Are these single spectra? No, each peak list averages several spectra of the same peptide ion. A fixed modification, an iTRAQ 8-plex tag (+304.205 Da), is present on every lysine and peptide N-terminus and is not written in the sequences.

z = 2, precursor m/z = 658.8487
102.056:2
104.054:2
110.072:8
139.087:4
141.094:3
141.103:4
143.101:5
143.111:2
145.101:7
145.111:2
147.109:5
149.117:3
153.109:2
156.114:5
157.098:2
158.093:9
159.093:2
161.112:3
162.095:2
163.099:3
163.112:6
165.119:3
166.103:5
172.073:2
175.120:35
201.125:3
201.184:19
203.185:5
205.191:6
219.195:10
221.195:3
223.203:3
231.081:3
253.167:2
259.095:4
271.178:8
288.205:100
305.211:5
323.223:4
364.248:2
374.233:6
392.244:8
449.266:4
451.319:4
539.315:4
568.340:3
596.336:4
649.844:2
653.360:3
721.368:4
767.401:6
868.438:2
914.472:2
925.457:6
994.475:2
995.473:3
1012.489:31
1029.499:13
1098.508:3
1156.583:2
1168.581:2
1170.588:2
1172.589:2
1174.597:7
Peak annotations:
158.093  y1-NH3
159.093  y1-NH3 isotope
172.073  internal GN
175.120  y1
271.178  y2-NH3
288.205  y2
305.211  intact tag
364.248  a1
392.244  b1
449.266  b2
568.340  a3
596.336  b3
649.844  p-H2O^2
653.360  b4
721.368  y6
767.401  b5
868.438  y7
914.472  b6
925.457  y8
1029.499  b7
Peptide call: SGFGNFDLR
Certainty: very strong, 99%
Other possibilities: n/a
Modifications: only the fixed ones; Elemental formula: C52[13C]7H89N16[15N]O17; Monoisotopic mass: 1315.6828 Da; Intensity explained: 52%; Cleavages seen: 8 of 8; Protein match: Integration host factor subunit alpha (ihfA, P0A6X7); Protein positions: 47-55; Order not shown by the fragments: none

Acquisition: The sample originates from Escherichia coli. Precursor fragmentation: HCD.